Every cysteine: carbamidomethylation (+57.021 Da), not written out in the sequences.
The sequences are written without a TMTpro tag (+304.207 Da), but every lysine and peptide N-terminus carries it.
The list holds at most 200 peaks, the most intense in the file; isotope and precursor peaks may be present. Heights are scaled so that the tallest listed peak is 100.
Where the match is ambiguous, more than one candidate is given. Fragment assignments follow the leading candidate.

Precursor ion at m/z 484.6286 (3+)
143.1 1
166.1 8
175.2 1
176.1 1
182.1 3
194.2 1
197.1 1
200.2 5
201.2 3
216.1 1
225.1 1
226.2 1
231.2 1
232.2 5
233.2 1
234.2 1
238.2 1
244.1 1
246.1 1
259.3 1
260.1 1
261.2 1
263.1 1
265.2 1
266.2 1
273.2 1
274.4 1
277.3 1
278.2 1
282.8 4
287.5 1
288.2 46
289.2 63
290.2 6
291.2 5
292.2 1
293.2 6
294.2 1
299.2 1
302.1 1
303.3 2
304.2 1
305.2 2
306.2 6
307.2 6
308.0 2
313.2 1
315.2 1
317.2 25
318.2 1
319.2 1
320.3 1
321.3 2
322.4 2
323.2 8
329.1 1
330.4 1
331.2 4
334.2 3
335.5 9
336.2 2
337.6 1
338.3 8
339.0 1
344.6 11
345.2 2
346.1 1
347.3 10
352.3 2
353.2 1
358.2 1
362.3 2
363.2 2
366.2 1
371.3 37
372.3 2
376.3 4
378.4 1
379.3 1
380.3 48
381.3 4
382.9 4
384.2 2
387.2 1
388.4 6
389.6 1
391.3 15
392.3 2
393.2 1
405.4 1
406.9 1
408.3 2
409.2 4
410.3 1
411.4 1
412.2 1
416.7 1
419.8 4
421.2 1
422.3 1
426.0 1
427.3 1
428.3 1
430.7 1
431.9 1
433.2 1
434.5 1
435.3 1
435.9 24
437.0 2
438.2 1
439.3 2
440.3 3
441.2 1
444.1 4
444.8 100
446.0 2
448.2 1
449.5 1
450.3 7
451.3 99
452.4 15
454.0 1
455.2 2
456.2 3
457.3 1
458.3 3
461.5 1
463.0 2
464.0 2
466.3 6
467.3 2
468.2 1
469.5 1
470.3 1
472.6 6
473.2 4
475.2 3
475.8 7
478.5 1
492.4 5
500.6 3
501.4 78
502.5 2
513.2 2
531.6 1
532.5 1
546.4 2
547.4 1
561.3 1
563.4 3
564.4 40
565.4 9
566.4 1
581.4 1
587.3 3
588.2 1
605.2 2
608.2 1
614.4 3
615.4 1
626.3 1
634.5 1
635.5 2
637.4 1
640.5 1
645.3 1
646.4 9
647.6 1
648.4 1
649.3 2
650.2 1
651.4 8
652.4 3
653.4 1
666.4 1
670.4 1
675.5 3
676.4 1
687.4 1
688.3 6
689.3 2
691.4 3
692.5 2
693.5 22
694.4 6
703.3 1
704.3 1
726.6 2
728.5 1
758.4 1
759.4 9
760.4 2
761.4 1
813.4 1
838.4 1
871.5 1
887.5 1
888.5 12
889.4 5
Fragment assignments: y1+ 451.3; y2+ 564.4; y3+ 693.5; y3++ 347.3; b1+ 376.3; b2+ 473.2; b3+ 587.3; b4+ 688.3; b4++ 344.6; b5+ 759.4; b5++ 380.3; b6+ 888.5; b6++ 444.8; b7++ 501.4; y3-H2O+ 675.5; b5-H2O++ 371.3; b6-H2O++ 435.9; y1+ 13C 452.4; y2+ 13C 565.4; b3+ 13C 588.2; y3-H2O+ 13C 676.4; b4+ 13C 689.3; y3+ 13C 694.4; b5+ 13C 760.4; b6+ 13C 889.4
Sequence: APNTAELK, almost certain, 99%
Mods: only the fixed ones | Formula: C52[13C]14H112N12[15N]4O19 | Precursor mass error: -0.1 ppm | Matched intensity: 53% | Bond coverage: 7 of 7 | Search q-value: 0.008

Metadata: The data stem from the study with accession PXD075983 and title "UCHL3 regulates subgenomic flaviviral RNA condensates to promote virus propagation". Material from Homo sapiens was analysed. The study asks which host proteins associate with Zika virus subgenomic flaviviral RNA (sfRNA) during infection. HEK293 cells expressing a BoxB-tagged sfRNA or a control RNA motif together with the BASU biotin ligase were infected with Zika virus or mock-infected, and biotinylated proteins were captured on streptavidin and quantified by isobaric-labelled LC-MS/MS. Conditions of this sample: strain: HEK293; material: streptavidin pulldown of cell lysate; extract: biotinylated proteins (BASU proximity labelling, streptavidin enrichment); mixed conditions: ZIKV sfRNA-BoxB or control RNA motif, Zika virus or mock infection. Protease: trypsin. Recorded with CID fragmentation (instrument: Q Exactive HF). MS2 resolution: low (0.5 m/z tolerance).